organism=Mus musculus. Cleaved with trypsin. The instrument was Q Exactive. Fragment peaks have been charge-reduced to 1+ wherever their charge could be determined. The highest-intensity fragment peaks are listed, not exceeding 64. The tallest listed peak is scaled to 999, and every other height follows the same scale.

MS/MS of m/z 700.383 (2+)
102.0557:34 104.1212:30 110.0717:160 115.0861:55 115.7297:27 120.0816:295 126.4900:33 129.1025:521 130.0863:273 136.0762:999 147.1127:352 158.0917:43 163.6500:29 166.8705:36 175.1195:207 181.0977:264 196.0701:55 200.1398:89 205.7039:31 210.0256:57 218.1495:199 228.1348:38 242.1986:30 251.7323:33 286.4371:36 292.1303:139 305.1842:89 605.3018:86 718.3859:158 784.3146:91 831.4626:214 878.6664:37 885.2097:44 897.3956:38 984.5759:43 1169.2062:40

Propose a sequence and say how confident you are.
1) RIYGDIIYTSAK - 0.99

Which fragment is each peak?
ion	m/z
y1	147.1127
y2	218.1495
y3	305.1842
b5	605.3018
b6	718.3859
b7	831.4626
y1-H2O	129.1025
y1-NH3	130.0863
y2-H2O	200.1398
a2	242.1986
imm. Y	136.0762

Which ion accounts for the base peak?
The annotation at m/z 136.0762 is imm. Y, which stands for the immonium ion of tyrosine.

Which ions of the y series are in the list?
y1, y2 and y3.

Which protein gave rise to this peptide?
Succinate-semialdehyde dehydrogenase, mitochondrial (Aldh5a1, Q8BWF0), residues 161 to 172.